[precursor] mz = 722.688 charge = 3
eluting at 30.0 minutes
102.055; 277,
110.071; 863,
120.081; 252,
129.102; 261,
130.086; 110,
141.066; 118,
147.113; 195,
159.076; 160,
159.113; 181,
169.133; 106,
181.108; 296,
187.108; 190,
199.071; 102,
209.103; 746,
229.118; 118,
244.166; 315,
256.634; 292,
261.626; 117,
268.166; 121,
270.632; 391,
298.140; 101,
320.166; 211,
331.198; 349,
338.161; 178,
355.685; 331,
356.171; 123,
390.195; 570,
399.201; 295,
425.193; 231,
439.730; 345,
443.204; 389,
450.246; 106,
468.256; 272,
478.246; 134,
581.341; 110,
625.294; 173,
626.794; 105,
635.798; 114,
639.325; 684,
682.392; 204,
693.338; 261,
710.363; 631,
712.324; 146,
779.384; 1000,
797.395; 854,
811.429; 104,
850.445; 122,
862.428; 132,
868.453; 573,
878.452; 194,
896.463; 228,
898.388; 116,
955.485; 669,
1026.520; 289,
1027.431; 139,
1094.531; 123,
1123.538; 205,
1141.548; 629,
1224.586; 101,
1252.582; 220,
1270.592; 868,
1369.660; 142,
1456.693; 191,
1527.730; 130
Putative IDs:
#1 HAFSPVASVES(fo)ASGETLHSPK: 0.90
Formula: C94H144N26O33
Calculated monoisotopic mass: 2165.0389 Da
Ion assignments: y1 = 147.113 | y2 = 244.166 | y3 = 331.198 | y4 = 468.256 | y5 = 581.341 | y6 = 682.392 | y7 = 811.429 | y8 = 868.453 | y9 = 955.485 | y9^2 = 478.246 | y10 = 1026.520 | y11 = 1141.548 | y12 = 1270.592 | y12^2 = 635.798 | y13 = 1369.660 | y14 = 1456.693 | y15 = 1527.730 | y17^2 = 862.428 | b2 = 209.103 | b3 = 356.171 | b4 = 443.204 | b5^2 = 270.632 | b6 = 639.325 | b6^2 = 320.166 | b7 = 710.363 | b7^2 = 355.685 | b8 = 797.395 | b8^2 = 399.201 | b9 = 896.463 | y1-H2O = 129.102 | y1-NH3 = 130.086 | y4-H2O = 450.246 | y8-H2O = 850.445 | y11-H2O = 1123.538 | y12-H2O = 1252.582 | y12-H2O^2 = 626.794 | b3-H2O = 338.161 | b4-H2O = 425.193 | b5-H2O^2 = 261.626 | b8-H2O = 779.384 | b8-H2O^2 = 390.195 | b9-H2O = 878.452 | b9-H2O^2 = 439.730 | a2 = 181.108 | int. AS-H2O = 141.066 | int. AS = 159.076 | int. SV-CO = 159.113 | int. SV = 187.108 | int. VE = 229.118 | int. PVA = 268.166 | imm E = 102.055 | imm H = 110.071 | imm F = 120.081

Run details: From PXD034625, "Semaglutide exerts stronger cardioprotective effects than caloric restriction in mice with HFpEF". The sample was taken from Mus musculus. Sample details: material: blood plasma. Cleavage enzyme: trypsin. Fragmented by HCD.